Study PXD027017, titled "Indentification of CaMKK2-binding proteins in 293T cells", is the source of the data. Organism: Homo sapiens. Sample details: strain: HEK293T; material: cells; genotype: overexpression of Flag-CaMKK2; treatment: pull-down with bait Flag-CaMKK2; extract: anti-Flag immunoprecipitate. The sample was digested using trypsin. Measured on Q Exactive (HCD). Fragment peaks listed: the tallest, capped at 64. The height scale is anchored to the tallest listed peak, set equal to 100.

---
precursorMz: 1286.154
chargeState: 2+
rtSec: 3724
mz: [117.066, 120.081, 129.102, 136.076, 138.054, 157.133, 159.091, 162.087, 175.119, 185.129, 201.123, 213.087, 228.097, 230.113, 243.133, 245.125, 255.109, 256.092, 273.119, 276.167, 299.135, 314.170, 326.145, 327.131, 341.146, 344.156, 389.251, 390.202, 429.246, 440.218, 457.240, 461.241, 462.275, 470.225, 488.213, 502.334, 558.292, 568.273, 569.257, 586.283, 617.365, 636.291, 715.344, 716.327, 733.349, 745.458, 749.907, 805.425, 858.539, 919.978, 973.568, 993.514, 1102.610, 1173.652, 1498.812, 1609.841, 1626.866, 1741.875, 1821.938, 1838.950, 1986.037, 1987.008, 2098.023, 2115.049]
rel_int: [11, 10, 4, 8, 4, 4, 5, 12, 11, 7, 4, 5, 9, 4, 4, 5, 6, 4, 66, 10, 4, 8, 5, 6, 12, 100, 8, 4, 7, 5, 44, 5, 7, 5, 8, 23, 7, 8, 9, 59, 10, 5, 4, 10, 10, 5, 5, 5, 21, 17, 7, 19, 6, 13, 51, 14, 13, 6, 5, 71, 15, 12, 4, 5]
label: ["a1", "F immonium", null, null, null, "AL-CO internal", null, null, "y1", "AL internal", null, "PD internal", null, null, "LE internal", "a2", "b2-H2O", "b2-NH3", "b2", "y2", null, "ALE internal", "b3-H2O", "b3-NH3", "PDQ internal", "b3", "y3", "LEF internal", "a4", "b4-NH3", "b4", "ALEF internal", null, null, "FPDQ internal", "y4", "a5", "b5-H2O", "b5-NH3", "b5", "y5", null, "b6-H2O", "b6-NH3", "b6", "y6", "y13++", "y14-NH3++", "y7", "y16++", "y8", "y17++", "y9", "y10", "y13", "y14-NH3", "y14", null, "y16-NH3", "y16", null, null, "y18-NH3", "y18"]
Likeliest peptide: [+57.0215]-SQALEFPDQPDIAEDLKDLITR, probability 70%
Observed mass: 2570.293 Da